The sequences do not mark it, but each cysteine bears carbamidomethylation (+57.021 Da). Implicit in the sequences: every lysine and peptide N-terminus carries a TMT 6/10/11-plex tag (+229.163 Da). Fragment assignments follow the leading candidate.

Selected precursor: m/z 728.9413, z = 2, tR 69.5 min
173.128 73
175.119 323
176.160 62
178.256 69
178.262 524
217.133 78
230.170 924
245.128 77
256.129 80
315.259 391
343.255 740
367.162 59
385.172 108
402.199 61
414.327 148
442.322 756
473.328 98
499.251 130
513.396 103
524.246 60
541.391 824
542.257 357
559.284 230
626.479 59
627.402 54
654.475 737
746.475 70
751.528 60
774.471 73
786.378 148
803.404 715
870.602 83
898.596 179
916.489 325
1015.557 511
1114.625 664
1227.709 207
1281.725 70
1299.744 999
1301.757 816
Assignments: y1 at 175.119, y5 at 559.284, y7 at 803.404, y8 at 916.489, y9 at 1015.557, y10 at 1114.625, b1 at 343.255, b2 at 442.322, b3 at 541.391, b4 at 654.475, b5 at 751.528, b6 at 898.596, y5-17 at 542.257, y7-17 at 786.378, a1 at 315.259, a2 at 414.327, a3 at 513.396, a4 at 626.479, a6 at 870.602, internal PF-28 at 217.133, internal PF at 245.128, internal PGT at 256.129, internal PGTE at 385.172, cleaved tag at 230.170
Likeliest peptide: LVVLPFPGTER
Confidence: 99%
Modifications: only the fixed ones
Chemical formula: C66[13C]4H114N15[15N]O17
Monoisotopic mass: 1455.8652 Da
Neutral mass: 1455.868 Da

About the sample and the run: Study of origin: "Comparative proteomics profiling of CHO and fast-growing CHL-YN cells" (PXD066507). The biological source of the sample is Cricetulus griseus. Recorded for this sample: tmt channels: CHO-K1-IgG cells, CHL-YN-IgG cells, lung tissue (triplicates); fraction: 23. Protein digestion was performed with trypsin. MS2 spectra: HCD, acquired on Orbitrap Fusion Lumos.